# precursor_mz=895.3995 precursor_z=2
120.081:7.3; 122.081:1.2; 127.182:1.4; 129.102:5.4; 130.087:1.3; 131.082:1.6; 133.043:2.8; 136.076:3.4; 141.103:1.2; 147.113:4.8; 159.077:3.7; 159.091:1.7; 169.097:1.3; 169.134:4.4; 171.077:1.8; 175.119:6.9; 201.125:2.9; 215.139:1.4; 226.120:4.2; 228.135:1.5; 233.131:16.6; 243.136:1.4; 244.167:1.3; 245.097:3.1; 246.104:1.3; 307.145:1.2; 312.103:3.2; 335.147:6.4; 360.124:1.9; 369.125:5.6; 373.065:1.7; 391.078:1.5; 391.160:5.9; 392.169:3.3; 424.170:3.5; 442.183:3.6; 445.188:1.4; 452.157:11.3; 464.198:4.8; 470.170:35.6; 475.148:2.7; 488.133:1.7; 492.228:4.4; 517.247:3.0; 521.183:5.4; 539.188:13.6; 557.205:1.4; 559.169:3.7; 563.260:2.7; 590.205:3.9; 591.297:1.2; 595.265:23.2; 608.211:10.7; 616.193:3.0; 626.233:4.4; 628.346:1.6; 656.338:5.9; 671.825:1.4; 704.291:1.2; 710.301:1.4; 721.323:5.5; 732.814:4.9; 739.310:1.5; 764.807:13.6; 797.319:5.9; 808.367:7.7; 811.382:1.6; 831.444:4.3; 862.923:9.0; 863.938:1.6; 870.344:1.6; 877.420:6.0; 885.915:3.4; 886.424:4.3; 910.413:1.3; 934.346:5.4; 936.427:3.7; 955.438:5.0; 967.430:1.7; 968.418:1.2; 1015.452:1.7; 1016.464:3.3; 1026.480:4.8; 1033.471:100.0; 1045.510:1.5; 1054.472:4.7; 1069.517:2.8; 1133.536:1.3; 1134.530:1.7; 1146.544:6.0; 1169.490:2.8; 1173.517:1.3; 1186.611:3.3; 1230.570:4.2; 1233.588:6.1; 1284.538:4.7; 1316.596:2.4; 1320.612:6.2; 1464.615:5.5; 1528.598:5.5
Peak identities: 175.119 is y1 +R, 335.147 is y2 +C(+57.02), 464.198 is y3 +E, 563.260 is y4 +V, 721.323 is y6 +SA, 808.367 is y7 +S, 936.427 is y9 +GA, 1033.471 is y10 +P, 517.247 is y10^2, 1146.544 is y11 +L, 1233.588 is y12 +S, 1320.612 is y13 +S, 312.103 is b3 +C(+39.99)PA, 369.125 is b4 +G, 470.170 is b5 +T, 557.205 is b6 +S, 704.291 is y6-NH3, 1015.452 is y10-H2O, 1016.464 is y10-NH3, 452.157 is b5-H2O, 539.188 is b6-H2O, 626.233 is b7-H2O, 739.310 is b8-H2O, 131.082 is internal GT-CO, 141.103 is internal PA-CO, 159.077 is internal GT, 169.097 is internal PA, 201.125 is internal SL, 226.120 is internal PAG, 133.043 is imm(C(cam))
Interpretation: C(+39.99)PAGTSSLPGASSAVEC(+57.02)R (70%)
Measured neutral mass: 1788.784 Da

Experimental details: Enzymatic digestion was performed using trypsin. Peptide fragmentation: HCD.